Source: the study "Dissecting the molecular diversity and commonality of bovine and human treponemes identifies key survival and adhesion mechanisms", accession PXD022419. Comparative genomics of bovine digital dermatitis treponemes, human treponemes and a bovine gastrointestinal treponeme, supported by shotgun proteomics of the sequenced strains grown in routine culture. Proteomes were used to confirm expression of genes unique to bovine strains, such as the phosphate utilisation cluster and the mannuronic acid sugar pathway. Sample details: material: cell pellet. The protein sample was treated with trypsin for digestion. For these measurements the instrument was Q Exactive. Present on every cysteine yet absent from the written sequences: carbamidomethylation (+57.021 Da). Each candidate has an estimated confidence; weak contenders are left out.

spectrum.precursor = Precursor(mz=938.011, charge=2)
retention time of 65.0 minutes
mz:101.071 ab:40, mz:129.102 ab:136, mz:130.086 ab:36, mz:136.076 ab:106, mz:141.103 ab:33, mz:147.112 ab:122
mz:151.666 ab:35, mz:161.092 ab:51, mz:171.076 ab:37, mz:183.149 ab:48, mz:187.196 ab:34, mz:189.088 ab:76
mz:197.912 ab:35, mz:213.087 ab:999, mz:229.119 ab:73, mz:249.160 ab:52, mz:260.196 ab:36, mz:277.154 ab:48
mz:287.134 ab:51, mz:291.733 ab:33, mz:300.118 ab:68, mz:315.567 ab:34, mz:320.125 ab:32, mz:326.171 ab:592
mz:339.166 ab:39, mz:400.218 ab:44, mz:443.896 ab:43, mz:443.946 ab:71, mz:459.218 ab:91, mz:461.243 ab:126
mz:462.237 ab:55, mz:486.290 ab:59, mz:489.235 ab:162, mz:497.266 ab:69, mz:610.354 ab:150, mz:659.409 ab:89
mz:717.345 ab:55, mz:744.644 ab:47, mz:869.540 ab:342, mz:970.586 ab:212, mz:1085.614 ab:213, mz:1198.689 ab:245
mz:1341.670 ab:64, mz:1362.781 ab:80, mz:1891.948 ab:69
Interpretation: TSPDLYLDTPIGTQIIK (prob. 0.99)
Mods: none
Calculated monoisotopic mass: 1874.0037 Da
Bond coverage: 8 of 16
Source protein: Helix-turn-helix domain-containing protein (FUT82_16235, A0A0B7H1F1)
Residues: 182-198
Order not fixed by the main ion series: T1-S2, P3-Y6, P10-I11, G12-I15
Marked peaks: 147.112 [y1 +K]; 260.196 [y2 +I]; 659.409 [y6]; 869.540 [y8 +PI]; 970.586 [y9 +T]; 1085.614 [y10 +D]; 1198.689 [y11 +L]; 189.088 [b2 +TS]; 129.102 [y1-H2O]; 130.086 [y1-NH3]; 171.076 [b2-H2O]; 161.092 [a2]; 287.134 [internal-GTQ]; 300.118 [internal-SPD]; 326.171 [internal-PDL]; 400.218 [internal-IGTQ]; 489.235 [internal-PDLY]; 497.266 [internal-PIGTQ]; 610.354 [internal-PIGTQI]; 717.345 [internal-PDLYLD]; 101.071 [immonium Q]; 136.076 [immonium Y]